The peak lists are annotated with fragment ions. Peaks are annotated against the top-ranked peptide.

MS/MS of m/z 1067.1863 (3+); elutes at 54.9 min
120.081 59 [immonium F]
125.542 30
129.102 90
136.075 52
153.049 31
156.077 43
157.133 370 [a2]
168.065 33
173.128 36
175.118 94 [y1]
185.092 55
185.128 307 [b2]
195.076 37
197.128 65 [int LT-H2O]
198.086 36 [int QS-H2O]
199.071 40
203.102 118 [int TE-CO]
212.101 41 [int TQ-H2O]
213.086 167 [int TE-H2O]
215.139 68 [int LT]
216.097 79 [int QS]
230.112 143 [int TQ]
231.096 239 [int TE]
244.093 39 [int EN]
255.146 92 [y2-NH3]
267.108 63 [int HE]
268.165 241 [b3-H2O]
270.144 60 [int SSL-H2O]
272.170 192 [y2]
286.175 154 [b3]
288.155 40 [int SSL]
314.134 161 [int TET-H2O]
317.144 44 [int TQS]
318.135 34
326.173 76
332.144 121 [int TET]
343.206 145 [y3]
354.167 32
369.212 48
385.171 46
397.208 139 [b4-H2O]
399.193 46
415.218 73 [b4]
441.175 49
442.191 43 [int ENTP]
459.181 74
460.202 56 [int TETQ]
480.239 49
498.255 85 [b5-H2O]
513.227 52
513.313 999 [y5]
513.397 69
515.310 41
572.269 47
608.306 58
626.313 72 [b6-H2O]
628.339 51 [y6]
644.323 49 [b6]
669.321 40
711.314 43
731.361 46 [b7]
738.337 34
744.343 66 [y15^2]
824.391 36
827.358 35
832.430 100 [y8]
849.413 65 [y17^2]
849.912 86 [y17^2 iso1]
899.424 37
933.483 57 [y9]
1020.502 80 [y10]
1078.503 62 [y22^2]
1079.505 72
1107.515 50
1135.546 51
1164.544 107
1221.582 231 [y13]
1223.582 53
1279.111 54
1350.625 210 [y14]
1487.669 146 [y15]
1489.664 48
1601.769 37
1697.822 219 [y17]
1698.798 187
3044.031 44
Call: ALTETQSSLLGGENTPLHEGGSSTGFDGIAPR (confidence 99%)
Chemical formula: C135H215N39O51; Precursor mass error: -1.8 ppm; Explained intensity: 74%; Bond coverage: 18 of 31; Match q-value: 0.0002; Observed mass: 3198.537 Da

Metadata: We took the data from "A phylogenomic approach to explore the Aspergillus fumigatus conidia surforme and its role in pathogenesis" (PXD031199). The sample: material: conidial surface peptides (trypsin shaving); medium: potato dextrose agar. The sample was digested using trypsin. Instrument: Q Exactive HF.